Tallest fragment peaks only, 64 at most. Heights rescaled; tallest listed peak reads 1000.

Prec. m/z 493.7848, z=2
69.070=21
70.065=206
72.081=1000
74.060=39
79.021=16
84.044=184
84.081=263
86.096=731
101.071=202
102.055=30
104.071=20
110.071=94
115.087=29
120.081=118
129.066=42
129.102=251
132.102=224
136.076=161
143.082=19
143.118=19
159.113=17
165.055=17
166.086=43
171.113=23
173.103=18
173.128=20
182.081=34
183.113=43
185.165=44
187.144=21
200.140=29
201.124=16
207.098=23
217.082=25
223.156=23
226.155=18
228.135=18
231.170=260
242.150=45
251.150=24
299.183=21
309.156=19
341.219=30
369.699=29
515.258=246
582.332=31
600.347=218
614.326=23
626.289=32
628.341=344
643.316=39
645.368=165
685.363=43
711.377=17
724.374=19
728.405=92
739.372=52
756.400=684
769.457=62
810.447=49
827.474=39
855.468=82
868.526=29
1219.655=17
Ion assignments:
- immonium V, 72.081
- immonium E-H2O, 84.044
- immonium L/I, 86.096
- immonium Q, 101.071
- immonium E, 102.055
- a2, 115.087
- y1, 132.102
- b2, 143.082
- internal QV-CO, 200.140
- internal SE, 217.082
- internal QV, 228.135
- y2, 231.170
- internal IQ, 242.150
- b3, 299.183
- y3-H2O, 341.219
- b7-H2O²⁺, 369.699
- b5, 515.258
- a6, 600.347
- b6, 628.341
- a7, 728.405
- b7-NH3, 739.372
- b7, 756.400
- a8, 827.474
- b8, 855.468
Possible identities:
1. AARSEIQVL - confident
Monoisotopic mass: 985.5556 Da | Order not fixed by the main ion series: S4-E5

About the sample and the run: Species in the dataset: Homo sapiens and Human immunodeficiency virus 1. Recorded for this sample: strain: CD4.221-C*12:02; material: B lymphoblastoid cells; treatment: HIV-1 NL4-3 PolV472A infection; genotype: virus Pol V472A mutant; time: 3 days post infection; extract: HLA class I peptides (W6/32 immunoprecipitation); fraction: even fraction pool. Digestion enzyme: none used. Which instrument? Q Exactive HF.